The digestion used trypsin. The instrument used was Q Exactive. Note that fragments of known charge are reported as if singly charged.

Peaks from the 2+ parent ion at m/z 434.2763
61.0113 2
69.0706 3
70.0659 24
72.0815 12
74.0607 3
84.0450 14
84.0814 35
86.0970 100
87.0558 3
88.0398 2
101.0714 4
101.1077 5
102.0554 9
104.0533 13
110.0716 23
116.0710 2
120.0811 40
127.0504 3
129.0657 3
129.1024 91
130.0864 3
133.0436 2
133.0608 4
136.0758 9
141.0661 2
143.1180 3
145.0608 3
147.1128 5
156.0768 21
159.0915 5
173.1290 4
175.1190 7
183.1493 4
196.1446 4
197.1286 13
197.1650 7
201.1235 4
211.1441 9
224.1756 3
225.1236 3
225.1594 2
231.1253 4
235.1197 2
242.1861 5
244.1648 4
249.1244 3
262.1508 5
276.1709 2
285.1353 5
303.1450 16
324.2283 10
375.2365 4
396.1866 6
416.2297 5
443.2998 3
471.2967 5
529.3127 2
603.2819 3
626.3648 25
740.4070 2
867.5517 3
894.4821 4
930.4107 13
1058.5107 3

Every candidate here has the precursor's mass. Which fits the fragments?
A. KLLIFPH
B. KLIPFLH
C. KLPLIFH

Option C: KLPLIFH. Ion types: b and y; matched: 3 for A, 4 for B and 6 for C.

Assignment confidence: 0.98
Assignments: Imm-P 70.0659, Imm-K-NH3 84.0814, Imm-L/I 86.0970, a_1 101.1077, Imm-H 110.0716, Imm-F 120.0811, y_1 156.0768, int(LP-CO) 183.1493, int(LP) 211.1441, b_2-H2O 224.1756, b_2-NH3 225.1594, b_2 242.1861, y_2-H2O 285.1353, y_2 303.1450, int(LPL) 324.2283, y_3 416.2297, int(PLIF) 471.2967, y_4 529.3127, y_5 626.3648